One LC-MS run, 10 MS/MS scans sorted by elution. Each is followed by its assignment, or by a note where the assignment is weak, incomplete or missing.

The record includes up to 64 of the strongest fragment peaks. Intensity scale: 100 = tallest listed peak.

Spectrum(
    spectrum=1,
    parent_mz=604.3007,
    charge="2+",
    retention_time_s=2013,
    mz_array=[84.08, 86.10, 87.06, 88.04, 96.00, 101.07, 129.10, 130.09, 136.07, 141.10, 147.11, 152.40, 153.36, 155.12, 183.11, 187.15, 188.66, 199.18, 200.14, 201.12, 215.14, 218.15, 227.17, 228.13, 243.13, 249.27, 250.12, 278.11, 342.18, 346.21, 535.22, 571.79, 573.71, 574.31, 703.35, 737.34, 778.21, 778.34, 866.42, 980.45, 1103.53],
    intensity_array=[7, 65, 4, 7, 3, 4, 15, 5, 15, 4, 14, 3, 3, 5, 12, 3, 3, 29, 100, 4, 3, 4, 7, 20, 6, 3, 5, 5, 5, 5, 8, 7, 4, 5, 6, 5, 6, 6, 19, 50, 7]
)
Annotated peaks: 200.14 [a2], 86.10 [immonium L/I], 980.45 [y8], 228.13 [b2], 866.42 [y7], 129.10 [y1-18], 136.07 [immonium Y], 147.11 [y1], 84.08 [immonium K-17], 703.35 [y6], 243.13 [int. EL], 346.21 [y3], 342.18 [b3], 574.31 [y5], 130.09 [y1-17], 250.12 [int. NY-28], 278.11 [int. NY], 101.07 [immonium Q], 87.06 [a1], 218.15 [y2], 201.12 [y2-17], 215.14 [int. EL-28]
Candidate: NINYELN[Deamidated]QAK
Probability correct: 90%
Elemental formula: C52H82N14O19; Mass error: -1.0 ppm; Species: Paramecium tetraurelia

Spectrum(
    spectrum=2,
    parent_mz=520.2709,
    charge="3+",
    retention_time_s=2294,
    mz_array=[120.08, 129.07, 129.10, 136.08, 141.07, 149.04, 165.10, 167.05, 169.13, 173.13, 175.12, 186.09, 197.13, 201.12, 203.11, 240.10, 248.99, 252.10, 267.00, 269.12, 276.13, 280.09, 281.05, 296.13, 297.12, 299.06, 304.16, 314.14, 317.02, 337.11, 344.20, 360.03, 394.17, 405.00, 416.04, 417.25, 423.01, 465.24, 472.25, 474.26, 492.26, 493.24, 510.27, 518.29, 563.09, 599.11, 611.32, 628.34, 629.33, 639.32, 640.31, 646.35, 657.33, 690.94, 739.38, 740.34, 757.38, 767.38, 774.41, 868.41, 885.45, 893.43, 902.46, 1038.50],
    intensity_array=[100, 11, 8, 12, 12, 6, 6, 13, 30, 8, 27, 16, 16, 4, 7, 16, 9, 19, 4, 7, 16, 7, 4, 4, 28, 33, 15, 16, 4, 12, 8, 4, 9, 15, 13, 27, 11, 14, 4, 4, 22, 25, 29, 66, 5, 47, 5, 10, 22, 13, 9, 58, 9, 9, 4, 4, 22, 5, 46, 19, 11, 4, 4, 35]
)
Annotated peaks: 120.08 [immonium F], 518.29 [y4], 646.35 [y5], 774.41 [y6], 169.13 [int. PV-28], 510.27 [b4], 297.12 [b2-17], 417.25 [y3], 175.12 [y1], 493.24 [b4-17], 757.38 [y6-17], 492.26 [b4-18], 629.33 [y5-17], 197.13 [int. PV], 314.14 [b2], 276.13 [int. FQ], 186.09 [b1], 304.16 [y2], 639.32 [b5-18], 885.45 [y7-17], 628.34 [y5-18], 657.33 [b5], 394.17 [b3-17], 640.31 [b5-17], 344.20 [int. PVF], 767.38 [b6-18], 472.25 [int. QPVF], 902.46 [y7], 296.13 [b2-18]
Candidate: [Carbamidomethyl]-QQPVFQQQTLER
Probability correct: 85%
Elemental formula: C67H107N21O22; Mass error: +0.6 ppm; Species: Paramecium tetraurelia

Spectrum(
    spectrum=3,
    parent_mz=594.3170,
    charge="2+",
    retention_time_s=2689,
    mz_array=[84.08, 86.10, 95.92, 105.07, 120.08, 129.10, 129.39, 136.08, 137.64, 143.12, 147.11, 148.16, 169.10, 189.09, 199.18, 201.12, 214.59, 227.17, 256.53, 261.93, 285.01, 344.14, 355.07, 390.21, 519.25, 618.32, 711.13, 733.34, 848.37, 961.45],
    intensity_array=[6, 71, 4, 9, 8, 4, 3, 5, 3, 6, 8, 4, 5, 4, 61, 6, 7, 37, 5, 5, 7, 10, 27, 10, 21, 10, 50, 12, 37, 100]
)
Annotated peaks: 961.45 [y8], 86.10 [immonium L/I], 199.18 [a2], 227.17 [b2], 848.37 [y7], 519.25 [y4], 733.34 [y6], 344.14 [int. IDD], 618.32 [y5]
Candidate: LIIDDVE[Carbamidomethyl]GTR
Probability correct: 30%

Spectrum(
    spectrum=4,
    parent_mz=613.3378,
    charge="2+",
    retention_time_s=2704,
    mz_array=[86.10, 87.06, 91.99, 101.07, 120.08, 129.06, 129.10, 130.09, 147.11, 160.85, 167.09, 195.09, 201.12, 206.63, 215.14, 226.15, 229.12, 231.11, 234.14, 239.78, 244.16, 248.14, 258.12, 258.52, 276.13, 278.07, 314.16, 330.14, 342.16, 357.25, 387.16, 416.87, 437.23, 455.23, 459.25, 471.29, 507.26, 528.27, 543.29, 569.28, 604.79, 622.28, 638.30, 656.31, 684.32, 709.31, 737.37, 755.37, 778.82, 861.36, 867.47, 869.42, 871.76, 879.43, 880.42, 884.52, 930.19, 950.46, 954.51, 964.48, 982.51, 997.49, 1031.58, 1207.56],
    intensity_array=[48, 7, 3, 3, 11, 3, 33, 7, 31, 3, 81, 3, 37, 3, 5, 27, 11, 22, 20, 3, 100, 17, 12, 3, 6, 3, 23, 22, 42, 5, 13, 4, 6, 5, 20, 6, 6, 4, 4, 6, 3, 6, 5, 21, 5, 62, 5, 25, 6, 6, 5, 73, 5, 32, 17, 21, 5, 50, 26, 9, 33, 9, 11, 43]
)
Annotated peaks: 244.16 [y2], 167.09 [a1], 869.42 [b7], 86.10 [immonium L/I], 342.16 [b2], 982.51 [b8], 129.10 [y1-18], 147.11 [y1], 226.15 [y2-18], 954.51 [a8], 314.16 [a2], 884.52 [y8], 656.31 [b5], 120.08 [immonium F], 1031.58 [y9], 964.48 [b8-18], 130.09 [y1-17], 87.06 [immonium N], 437.23 [b3-18], 471.29 [y4], 569.28 [b4], 455.23 [b3], 737.37 [b6-18], 357.25 [y3], 638.30 [b5-18]
Candidate: H[Carbamidomethyl]FLNSVNLPK
Probability correct: 85%
Elemental formula: C56H88N16O15; Mass error: -0.4 ppm; Species: Paramecium tetraurelia

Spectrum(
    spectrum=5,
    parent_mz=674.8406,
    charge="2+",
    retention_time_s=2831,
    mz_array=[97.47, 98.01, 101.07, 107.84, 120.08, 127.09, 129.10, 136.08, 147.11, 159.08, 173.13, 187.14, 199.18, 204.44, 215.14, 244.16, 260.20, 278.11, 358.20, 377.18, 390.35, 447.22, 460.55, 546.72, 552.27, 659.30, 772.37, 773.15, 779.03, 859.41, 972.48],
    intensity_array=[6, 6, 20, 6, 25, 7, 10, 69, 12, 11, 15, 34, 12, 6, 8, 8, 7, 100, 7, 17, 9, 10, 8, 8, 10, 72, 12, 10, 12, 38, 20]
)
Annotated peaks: 278.11 [b2], 659.30 [y5], 136.08 [immonium Y], 859.41 [y7], 972.48 [y8], 377.18 [b3], 772.37 [y6], 147.11 [y1], 447.22 [y3], 129.10 [y1-18]
Candidate: YNVISLPDNE[Carbamidomethyl]K
Probability correct: 65%
Competing matches: YNVISLPD[Carbamidomethyl]NEK (confidence 10%)
The doubt is over which residue is modified.

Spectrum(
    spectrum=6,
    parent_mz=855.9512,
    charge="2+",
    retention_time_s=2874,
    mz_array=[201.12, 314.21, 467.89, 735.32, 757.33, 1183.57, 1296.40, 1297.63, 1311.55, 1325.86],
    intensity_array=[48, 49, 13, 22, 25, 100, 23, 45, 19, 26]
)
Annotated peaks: 1183.57 [y10], 314.21 [b3], 201.12 [b2], 1297.63 [y11]
Candidate: SILVNPEVDC[Carbamidomethyl]SHLVK via the M+1 peak
Probability correct: 90%
Elemental formula: C74H124N20O24S

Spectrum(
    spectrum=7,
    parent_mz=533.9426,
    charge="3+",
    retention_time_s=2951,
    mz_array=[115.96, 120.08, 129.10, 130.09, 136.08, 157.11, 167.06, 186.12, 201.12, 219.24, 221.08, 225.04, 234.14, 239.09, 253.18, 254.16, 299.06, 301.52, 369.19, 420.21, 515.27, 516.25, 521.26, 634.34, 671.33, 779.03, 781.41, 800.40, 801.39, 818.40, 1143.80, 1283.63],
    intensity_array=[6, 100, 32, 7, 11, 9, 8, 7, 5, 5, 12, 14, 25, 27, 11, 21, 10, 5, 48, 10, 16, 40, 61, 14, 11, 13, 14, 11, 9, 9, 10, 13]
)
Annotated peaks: 120.08 [immonium F], 521.26 [y5], 129.10 [y1-18], 234.14 [y2], 634.34 [y6], 781.41 [y7], 800.40 [b7-18], 671.33 [b6], 420.21 [y4], 818.40 [b7], 130.09 [y1-17]
Candidate: EGQKDIFFITGESK via the M+1 peak
Probability correct: 90%
Elemental formula: C72H111N17O24

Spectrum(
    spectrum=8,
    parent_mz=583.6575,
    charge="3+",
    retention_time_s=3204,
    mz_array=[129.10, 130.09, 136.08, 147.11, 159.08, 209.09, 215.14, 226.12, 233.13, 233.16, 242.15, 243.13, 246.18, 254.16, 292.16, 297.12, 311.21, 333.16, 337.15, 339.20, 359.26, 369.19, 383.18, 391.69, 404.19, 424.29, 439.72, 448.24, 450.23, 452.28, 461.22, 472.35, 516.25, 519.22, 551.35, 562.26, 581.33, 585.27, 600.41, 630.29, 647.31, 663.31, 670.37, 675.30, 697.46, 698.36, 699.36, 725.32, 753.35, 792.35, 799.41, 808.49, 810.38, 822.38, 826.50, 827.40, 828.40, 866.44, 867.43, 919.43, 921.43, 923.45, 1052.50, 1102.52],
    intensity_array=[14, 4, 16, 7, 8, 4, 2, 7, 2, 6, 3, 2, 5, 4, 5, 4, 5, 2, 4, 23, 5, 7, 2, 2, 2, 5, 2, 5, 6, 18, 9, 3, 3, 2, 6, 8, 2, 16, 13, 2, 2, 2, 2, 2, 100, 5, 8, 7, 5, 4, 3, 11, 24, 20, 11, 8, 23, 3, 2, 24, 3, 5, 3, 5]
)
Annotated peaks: 697.46 [y7], 810.38 [b6], 339.20 [int. PGAL], 452.28 [int. PGALI], 136.08 [immonium Y], 129.10 [y1-18], 600.41 [y6], 826.50 [y8], 808.49 [y8-18], 147.11 [y1], 226.12 [int. PGA], 551.35 [int. PGALIV], 450.23 [a3], 359.26 [y3], 246.18 [y2], 292.16 [b2], 923.45 [b7], 130.09 [y1-17], 1052.50 [b8], 472.35 [y4], 242.15 [int. GAL], 519.22 [int. E[Carbamidomethyl]GQF], 663.31 [b5], 215.14 [int. IE-28], 243.13 [int. IE], 333.16 [int. GQF]
Candidate: YKE[Carbamidomethyl]GQFIEPGALIVK
Probability correct: 65%
Competing matches: [Carbamidomethyl]-YKEGQFIEPGALIVK (confidence 5%)
The doubt is over which residue is modified.

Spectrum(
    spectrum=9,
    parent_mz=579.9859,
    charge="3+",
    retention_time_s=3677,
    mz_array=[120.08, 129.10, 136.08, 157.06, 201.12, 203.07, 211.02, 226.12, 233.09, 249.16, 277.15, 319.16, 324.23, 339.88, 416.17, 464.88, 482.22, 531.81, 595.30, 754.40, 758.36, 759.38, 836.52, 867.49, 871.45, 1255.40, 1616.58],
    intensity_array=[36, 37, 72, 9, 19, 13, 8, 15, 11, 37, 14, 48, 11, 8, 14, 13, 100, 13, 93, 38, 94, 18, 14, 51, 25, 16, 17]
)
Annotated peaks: 482.22 [y3], 758.36 [y5], 595.30 [y4], 136.08 [immonium Y], 867.49 [b8], 319.16 [y2], 754.40 [b7], 249.16 [int. LY-28], 129.10 [y1-18], 871.45 [y6], 277.15 [int. LY], 416.17 [b4], 203.07 [b2], 324.23 [int. PII]
Candidate: SDVNKPIILYLYD[Carbamidomethyl]K
Probability correct: 75%

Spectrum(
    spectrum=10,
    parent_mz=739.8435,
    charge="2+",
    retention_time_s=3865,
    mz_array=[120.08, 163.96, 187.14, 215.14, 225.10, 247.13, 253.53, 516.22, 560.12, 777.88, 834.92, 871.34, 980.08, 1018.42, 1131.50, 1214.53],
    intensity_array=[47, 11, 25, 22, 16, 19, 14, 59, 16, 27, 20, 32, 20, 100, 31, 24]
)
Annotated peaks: 1018.42 [b8], 516.22 [b4], 120.08 [immonium F], 871.34 [b7], 1131.50 [b9], 187.14 [int. LT-28], 1214.53 [b10-18], 215.14 [int. LT], 247.13 [y2], 225.10 [b2]
Candidate: SHYQPEEFLTLD
Probability correct: 99%
Elemental formula: C67H95N15O23; Mass error: -0.1 ppm; Species: Paramecium tetraurelia

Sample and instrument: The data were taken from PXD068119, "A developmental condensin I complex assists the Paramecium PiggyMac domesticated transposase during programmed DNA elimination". The sample is from Paramecium tetraurelia. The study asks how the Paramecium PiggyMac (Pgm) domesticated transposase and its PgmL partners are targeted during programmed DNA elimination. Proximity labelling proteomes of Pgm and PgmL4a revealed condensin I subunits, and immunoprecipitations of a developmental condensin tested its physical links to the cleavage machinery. Digestion: trypsin. Instrument = timsTOF Pro 2.